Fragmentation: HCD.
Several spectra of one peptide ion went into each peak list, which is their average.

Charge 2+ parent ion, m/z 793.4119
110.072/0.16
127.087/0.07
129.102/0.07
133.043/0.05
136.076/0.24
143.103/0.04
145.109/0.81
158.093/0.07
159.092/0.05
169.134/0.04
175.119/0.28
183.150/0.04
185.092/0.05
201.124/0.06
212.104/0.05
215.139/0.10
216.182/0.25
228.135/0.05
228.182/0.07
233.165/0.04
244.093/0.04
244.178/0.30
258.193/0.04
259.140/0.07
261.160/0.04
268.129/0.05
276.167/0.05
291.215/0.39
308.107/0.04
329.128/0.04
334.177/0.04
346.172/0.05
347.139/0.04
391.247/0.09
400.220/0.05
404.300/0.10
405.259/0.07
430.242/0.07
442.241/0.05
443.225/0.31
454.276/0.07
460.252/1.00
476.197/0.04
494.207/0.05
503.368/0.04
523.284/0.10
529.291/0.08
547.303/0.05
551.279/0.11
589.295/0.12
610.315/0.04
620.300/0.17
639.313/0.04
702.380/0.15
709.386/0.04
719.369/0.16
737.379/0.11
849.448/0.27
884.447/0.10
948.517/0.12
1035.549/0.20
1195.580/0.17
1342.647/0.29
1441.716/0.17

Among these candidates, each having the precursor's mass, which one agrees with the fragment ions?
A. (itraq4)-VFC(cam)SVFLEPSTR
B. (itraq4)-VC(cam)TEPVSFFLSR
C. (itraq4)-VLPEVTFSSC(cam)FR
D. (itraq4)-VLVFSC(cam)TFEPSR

A
How many b and y ions match? 15 for A, 3 for B, 3 for C and 3 for D.

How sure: high, 99%
Explained peaks: y1 +R = 175.119, y2 +T = 276.167, y4 +PS = 460.252, y5 +E = 589.295, y6 +L = 702.380, y7 +F = 849.448, y8 +V = 948.517, y9 +S = 1035.549, y10 +C(cam) = 1195.580, y11 +F = 1342.647, b1 +(itraq4)-V = 244.178, b2 +F = 391.247, b3 +C(cam) = 551.279, b5 +SV = 737.379, b6 +F = 884.447, y1-17 = 158.093, y2-17 = 259.140, y3-17 = 346.172, y4-18 = 442.241, y4-17 = 443.225, b4-18 = 620.300, b5-18 = 719.369, a1 = 216.182, a3 = 523.284, a5 = 709.386, PS internal = 185.092, FL-28 internal = 233.165, FL internal = 261.160, FC(cam) internal = 308.107, C(cam)SV-18 internal = 329.128, SVF internal = 334.177, C(cam)SV internal = 347.139, FC(cam)SV internal = 494.207, immonium C(cam) = 133.043, whole tag = 145.109